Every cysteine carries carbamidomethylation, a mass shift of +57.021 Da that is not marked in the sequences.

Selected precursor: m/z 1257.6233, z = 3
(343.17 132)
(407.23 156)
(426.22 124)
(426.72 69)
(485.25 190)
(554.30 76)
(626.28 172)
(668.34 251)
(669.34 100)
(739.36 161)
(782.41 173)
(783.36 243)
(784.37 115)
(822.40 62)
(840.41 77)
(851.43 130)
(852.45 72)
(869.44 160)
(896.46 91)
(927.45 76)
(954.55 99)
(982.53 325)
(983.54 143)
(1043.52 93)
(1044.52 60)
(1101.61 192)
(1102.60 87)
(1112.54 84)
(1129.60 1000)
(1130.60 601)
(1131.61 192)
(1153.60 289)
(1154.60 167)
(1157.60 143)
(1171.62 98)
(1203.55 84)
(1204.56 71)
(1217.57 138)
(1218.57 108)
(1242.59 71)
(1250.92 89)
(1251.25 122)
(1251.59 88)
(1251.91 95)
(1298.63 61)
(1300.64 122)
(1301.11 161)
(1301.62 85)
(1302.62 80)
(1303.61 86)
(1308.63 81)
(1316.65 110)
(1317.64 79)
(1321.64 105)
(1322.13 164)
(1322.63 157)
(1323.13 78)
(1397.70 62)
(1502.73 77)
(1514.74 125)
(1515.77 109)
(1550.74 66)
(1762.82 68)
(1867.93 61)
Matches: not identified

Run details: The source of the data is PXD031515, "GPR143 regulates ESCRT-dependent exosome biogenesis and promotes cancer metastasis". Sample: Homo sapiens. The peptides were measured on Q Exactive. The fragment scans are low resolution (about ±0.5 m/z).